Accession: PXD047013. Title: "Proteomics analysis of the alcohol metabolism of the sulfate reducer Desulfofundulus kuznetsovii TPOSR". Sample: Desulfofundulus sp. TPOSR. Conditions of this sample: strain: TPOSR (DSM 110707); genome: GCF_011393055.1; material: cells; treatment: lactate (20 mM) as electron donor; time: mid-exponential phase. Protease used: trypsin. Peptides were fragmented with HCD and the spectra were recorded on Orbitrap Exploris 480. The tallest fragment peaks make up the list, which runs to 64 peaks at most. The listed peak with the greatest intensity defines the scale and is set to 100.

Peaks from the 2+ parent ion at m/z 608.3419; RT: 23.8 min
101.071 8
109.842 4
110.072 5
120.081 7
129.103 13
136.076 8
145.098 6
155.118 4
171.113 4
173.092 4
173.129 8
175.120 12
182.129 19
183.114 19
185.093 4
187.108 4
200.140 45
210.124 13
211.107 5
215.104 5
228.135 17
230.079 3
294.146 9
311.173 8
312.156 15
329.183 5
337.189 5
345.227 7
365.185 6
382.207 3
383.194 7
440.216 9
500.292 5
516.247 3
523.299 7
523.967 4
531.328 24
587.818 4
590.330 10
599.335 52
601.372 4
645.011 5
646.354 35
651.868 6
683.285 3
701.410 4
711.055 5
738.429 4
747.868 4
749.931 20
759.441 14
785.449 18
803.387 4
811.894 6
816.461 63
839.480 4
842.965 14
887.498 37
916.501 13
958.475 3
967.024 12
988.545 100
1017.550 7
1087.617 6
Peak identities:
* 101.071 = a1
* 145.098 = internal TA-CO
* 171.113 = internal GL
* 173.092 = internal TA
* 175.120 = y1
* 187.108 = internal SV
* 200.140 = a2
* 210.124 = b2-H2O
* 211.107 = b2-NH3
* 228.135 = b2
* 311.173 = b3-H2O
* 312.156 = b3-NH3
* 329.183 = b3
* 345.227 = y3
* 382.207 = b4-H2O
* 383.194 = b4-NH3
* 440.216 = b5-NH3
* 531.328 = y5
* 599.335 = precursor-H2O++
* 646.354 = y6
* 759.441 = y7
* 816.461 = y8
* 887.498 = y9
* 988.545 = y10
* 1087.617 = y11
Match: QVTAGLDSVGIR
How sure: 0.99
Modified residues: none; Formula: C51H90N16O18; Theoretical neutral mass: 1214.6619 Da; Error: +6.0 ppm; Matched intensity: 63%; Bonds covered: 9 of 11; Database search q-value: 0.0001; Residues the ladder does not order: S8-V9, G10-I11